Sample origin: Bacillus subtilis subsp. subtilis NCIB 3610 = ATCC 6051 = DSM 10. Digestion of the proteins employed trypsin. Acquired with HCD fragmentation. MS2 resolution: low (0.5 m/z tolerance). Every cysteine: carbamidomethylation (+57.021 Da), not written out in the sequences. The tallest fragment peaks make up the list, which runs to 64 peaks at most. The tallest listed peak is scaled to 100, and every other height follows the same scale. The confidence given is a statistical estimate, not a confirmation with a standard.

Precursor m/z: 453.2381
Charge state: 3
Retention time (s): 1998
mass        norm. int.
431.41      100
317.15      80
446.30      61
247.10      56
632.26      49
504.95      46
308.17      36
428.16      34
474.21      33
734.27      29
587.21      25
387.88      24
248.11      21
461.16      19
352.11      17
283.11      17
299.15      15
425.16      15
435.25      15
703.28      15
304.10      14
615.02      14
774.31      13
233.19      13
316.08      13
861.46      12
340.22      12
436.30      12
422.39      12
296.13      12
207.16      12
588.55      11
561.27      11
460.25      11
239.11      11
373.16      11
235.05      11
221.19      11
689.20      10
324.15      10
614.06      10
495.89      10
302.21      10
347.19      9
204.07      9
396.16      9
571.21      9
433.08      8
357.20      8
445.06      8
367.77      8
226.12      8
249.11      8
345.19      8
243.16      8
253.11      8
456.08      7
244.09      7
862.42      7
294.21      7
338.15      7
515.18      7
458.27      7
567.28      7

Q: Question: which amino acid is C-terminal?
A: Lysine, symbol K.

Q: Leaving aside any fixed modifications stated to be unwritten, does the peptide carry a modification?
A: No.

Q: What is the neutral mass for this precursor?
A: The value is 1356.692 Da, the product of (m/z − 1.00728) and 3.

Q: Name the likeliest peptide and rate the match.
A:
1. EGYFSADKLVTK [0.99]

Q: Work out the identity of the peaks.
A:
y3 +VTK	347.19
y4 +L	460.25
y6 +DK	703.28
y6(2+)	352.11
y7 +A	774.31
y7(2+)	387.88
y8 +S	861.46
y8(2+)	431.41
y9(2+) +F	504.95
y11(2+) +GY	615.02
y8 isotope	862.42

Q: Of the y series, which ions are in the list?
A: y3, y4, y6, y7, y8, y9 and y11.

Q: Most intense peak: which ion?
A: mz=431.41; ion=y8(2+); description=the last 8 residues (SADKLVTK), charge 2+

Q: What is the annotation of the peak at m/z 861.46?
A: That's y8 at m/z 861.46, in other words the last 8 residues (SADKLVTK), charge 1+.

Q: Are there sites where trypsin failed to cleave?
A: Number missed: 1, directly after K8.